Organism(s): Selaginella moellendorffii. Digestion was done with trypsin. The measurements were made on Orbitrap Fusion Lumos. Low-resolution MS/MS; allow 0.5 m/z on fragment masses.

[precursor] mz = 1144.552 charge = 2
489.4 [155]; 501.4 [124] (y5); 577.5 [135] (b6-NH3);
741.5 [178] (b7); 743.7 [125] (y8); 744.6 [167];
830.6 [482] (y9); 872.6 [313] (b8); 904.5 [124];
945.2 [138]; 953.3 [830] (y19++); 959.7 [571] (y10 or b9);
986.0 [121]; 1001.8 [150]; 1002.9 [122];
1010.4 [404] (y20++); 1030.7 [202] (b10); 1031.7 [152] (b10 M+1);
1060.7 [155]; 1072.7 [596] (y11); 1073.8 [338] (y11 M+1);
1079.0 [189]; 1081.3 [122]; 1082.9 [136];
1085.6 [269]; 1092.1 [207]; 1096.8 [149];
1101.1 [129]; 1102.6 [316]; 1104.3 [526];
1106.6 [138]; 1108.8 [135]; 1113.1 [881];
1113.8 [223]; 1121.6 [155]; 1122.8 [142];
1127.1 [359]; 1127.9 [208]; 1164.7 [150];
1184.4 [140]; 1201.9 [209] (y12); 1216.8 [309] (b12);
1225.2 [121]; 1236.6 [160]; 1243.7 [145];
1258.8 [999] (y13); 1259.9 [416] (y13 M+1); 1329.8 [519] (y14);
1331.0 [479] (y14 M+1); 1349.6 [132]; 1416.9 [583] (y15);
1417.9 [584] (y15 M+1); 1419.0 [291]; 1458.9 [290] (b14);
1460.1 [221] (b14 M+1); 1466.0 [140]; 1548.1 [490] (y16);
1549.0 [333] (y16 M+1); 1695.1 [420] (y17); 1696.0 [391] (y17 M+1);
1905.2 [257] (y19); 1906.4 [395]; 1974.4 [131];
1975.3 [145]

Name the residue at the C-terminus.
Lysine (K).

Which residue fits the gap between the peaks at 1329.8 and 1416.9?
Measured gap 87.1 versus residue mass 87.0: a match to serine (S).

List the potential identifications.
LGVNPIM(+15.99)MSAGELESGNAGEPAK
Confidence: high, 90%
Other possibilities: LGVNPIMM(+15.99)SAGELESGNAGEPAK - very low, 5%

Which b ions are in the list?
b7, b8, b10, b12 and b14.

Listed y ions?
y5, y8, y9, y11, y12, y13, y14, y15, y16, y17, y19 and y20.

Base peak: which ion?
The ion y13 gives the peak at m/z 1258.8; it corresponds to the last 13 residues (GELESGNAGEPAK), charge 1+.

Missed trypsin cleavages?
None were missed.